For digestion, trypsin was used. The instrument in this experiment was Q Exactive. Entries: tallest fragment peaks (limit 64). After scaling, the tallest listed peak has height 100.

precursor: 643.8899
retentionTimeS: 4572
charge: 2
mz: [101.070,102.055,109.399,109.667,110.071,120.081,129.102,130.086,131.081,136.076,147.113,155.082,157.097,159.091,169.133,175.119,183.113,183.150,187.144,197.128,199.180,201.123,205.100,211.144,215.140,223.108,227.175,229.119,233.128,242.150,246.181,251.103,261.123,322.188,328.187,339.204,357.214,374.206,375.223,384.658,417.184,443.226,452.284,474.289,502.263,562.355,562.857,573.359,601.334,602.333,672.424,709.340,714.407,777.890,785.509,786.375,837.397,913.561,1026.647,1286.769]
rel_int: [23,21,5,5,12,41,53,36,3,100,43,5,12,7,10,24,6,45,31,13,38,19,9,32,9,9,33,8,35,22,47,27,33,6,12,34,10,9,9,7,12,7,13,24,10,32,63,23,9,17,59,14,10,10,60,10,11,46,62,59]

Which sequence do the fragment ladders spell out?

At charge 2+, a precursor m/z of 643.8899 gives a neutral mass of 1285.765 Da.

Reading from the C-terminal end, the y series starts at water plus a proton (19.018):
y1 147.113: +128.095 = K
y2 246.181: +99.068 = V
y3 375.223: +129.042 = E
y4 474.289: +99.066 = V
y5 573.359: +99.070 = V
y6 672.424: +99.065 = V
y7 785.509: +113.085 = L/I
y8 913.561: +128.052 = Q
y9 1026.647: +113.086 = L/I
Going from the last y ion to the whole peptide (MH+): 260.13 = a gap that fits L/I + M(+15.99), or P + Y (order open)

In the b series, reading runs from the N-terminus and begins at a proton (1.007):
b2 261.123: +260.116 = a gap that fits L/I + M(+15.99), or P + Y (order open)
b3 374.206: +113.083 = L/I
b4 502.263: +128.057 = Q
b6 714.407: +212.144 = a gap that fits L/I + V (order open)

Putting the steps together: <260.116>LQLVVVEVK. This is not a full sequence. L = Leu or Ile.

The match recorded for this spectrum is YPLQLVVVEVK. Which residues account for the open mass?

YP accounts for the 260.116 gap (calc. 260.116).
Its calculated mass is 1285.765 Da, and the precursor gives 1285.765.

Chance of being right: 99%
Peak labels: y1 147.113, y2 246.181, y3 375.223, y4 474.289, y5 573.359, y6 672.424, y7 785.509, y8 913.561, y9 1026.647, y10²⁺ 562.355, b2 261.123, b3 374.206, b4 502.263, b6 714.407, y1-H2O 129.102, y1-NH3 130.086, y3-H2O 357.214, a2 233.128, parent 1286.769, int. PL-CO 183.150, int. VE-CO 201.123, int. PL 211.144, int. VE 229.119, int. LQ 242.150, int. VVE 328.187, int. PLQ 339.204, int. PLQL 452.284, imm Q 101.070, imm E 102.055, imm Y 136.076